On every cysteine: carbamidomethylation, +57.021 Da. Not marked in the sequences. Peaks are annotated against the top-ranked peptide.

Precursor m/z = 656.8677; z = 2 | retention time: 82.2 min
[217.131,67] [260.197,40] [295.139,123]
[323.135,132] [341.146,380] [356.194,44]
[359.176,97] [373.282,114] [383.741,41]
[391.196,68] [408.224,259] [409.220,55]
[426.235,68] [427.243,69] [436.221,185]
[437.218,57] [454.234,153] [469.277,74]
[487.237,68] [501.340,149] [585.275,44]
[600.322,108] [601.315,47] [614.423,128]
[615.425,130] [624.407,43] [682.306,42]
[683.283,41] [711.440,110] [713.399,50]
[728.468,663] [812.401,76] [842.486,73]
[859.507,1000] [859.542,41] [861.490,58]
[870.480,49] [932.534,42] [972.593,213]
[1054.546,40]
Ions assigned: 859.507 is y7, 728.468 is y6, 341.146 is b3, 972.593 is y8, 436.221 is b4-H2O, 454.234 is b4, 501.340 is y4, 323.135 is b3-H2O, 614.423 is y5, 373.282 is y3, 711.440 is y6-NH3, 359.176 is int LMN, 812.401 is b7, 469.277 is int NIQL, 842.486 is y7-NH3, 487.237 is int MNIQ, 426.235 is a4, 356.194 is int NIQ, 585.275 is b5, 260.197 is y2
Likeliest peptide: [Gln->pyro-Glu]-QQTLMNIQLLK (near certain, 99%)
Modified residues: cyclisation to pyroglutamate on the N-terminus
Share of listed intensity explained: 73%
Bonds covered: 7 of 10
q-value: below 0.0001

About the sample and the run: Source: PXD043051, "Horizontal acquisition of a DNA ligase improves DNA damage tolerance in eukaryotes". The sample originates from Adineta vaga. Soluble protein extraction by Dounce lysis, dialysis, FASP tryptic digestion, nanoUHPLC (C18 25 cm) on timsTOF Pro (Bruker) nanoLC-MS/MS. Conditions of this sample: material: whole animal soluble protein extract. Enzymatic digestion was performed using trypsin. Instrument: timsTOF Pro.